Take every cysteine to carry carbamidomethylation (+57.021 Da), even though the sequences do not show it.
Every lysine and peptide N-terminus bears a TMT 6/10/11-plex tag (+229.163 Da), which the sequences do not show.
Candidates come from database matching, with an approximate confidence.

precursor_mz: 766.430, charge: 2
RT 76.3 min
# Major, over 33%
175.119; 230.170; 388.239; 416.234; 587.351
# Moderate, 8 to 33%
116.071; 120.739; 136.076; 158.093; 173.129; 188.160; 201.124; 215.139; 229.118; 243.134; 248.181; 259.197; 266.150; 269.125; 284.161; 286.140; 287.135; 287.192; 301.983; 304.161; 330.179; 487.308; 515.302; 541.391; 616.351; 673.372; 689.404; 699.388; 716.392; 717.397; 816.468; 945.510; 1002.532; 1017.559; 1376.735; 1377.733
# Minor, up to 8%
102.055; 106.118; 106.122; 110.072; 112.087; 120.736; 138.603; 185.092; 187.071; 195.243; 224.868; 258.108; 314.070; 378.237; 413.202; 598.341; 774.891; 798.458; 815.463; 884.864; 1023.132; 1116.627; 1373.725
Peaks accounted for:
y1 +R 175.119
y2 +E 304.161
y5 +GII 587.351
y6 +E 716.392
y7 +V 815.463
y9 +TT 1017.559
y10 +V 1116.627
b1 +G 287.192
b2 +E 416.234
b3 +V 515.302
b4 +T 616.351
b5 +T 717.397
b6 +V 816.468
b7 +E 945.510
b8 +G 1002.532
y1-NH3 158.093
y2-NH3 287.135
b4-H2O 598.341
b5-H2O 699.388
b6-H2O 798.458
a1 259.197
a2 388.239
a3 487.308
a5 689.404
internal-VT-CO 173.129
internal-EG 187.071
internal-VT 201.124
internal-IE-CO 215.139
internal-EV 229.118
internal-IE 243.134
internal-VEG 286.140
imm(E) 102.055
imm(R-NH3) 112.087
intact tag 230.170
Potential peptides:
1. GEVTTVEGIIER | confident, 99%
Mods: only the fixed ones
Bonds covered: 10 of 11
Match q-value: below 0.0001
Protein: Zinc finger protein ZPR1 (Zpr1, Q9W379)
Protein positions: 133-144
Protein's organism: Drosophila melanogaster
Residues whose order the peaks leave open: none

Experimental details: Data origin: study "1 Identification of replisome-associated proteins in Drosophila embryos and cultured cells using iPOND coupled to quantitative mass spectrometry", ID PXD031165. Sample origin: Drosophila melanogaster. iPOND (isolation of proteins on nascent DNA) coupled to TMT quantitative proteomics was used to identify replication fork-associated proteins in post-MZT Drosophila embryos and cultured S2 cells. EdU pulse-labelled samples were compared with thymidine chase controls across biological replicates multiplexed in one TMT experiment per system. Conditions of this sample: material: whole embryos; time: 3-5 h after egg laying (post-MZT); extract: iPOND streptavidin pull-down of EdU-labelled nascent chromatin; multiplexed conditions: EdU pulse and thymidine chase replicates. The proteins were cleaved with trypsin. Tandem mass spectra were obtained by HCD.